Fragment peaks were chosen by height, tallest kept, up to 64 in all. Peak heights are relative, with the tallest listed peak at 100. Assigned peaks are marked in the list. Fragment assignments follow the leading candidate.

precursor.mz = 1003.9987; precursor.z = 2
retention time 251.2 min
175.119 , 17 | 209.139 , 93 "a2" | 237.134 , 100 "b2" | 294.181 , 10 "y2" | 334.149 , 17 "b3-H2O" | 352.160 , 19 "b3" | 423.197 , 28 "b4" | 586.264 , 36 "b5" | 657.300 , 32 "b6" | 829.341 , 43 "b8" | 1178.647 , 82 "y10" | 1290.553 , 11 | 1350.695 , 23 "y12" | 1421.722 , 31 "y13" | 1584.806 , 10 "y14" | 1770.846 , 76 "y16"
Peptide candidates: {"HVDAYAGDPILSLMETFK": "90%"}
Chemical formula: C91H139N21O28S
Calculated monoisotopic mass: 2005.9819 Da
Share of listed intensity explained: 96%
Bonds covered: 7 of 17
Precursor neutral mass: 2005.983 Da
Order not fixed by the main ion series: H1-V2, G7-D8, P9-T16, F17-K18

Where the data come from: Source species: Pseudomonas putida KT2440. Experimental condition: strain: PaW85 (KT2440 isogenic); material: whole cells; genotype: truA deletion; medium: M9 glucose + casamino acids; time: mid-log phase. Protease used: trypsin. Run on LTQ Orbitrap XL.